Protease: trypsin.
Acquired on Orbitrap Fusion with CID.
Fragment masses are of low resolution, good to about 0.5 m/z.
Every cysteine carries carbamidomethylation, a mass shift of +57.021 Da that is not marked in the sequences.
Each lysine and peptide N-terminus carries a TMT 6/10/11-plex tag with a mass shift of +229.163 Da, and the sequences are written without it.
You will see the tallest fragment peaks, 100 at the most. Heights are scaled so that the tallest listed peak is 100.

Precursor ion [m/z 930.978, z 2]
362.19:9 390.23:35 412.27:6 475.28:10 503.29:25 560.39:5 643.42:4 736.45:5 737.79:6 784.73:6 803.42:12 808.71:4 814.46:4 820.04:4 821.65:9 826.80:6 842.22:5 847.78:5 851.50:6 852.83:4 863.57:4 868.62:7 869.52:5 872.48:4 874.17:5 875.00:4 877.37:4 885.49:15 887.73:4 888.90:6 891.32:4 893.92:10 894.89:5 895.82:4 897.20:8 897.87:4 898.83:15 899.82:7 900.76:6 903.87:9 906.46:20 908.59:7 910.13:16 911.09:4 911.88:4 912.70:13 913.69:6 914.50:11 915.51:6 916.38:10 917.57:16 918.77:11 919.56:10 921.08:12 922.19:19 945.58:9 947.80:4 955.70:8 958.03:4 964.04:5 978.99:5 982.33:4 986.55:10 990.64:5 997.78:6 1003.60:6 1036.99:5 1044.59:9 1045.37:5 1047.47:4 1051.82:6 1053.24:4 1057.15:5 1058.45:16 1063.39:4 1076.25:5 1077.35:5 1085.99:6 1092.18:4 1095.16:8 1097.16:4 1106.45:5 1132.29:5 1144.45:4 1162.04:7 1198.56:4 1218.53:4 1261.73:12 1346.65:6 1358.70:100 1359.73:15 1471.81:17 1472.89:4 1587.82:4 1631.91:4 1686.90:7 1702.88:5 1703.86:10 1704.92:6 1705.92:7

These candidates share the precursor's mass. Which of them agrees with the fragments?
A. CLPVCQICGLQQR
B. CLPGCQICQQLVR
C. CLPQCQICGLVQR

Answer: B

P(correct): 99%
Fragment assignments: 362.19 = a1; 390.23 = b1; 475.28 = a2; 503.29 = b2; 643.42 = y5; 736.45 = y12++; 803.42 = y6; 916.38 = y7; 922.19 = parent-H2O++; 945.58 = b6; 1044.59 = y8; 1058.45 = b7; 1218.53 = b8; 1261.73 = y10; 1346.65 = b9; 1358.70 = y11; 1359.73 = y11 iso1; 1471.81 = y12; 1472.89 = y12 iso1; 1587.82 = b11; 1686.90 = b12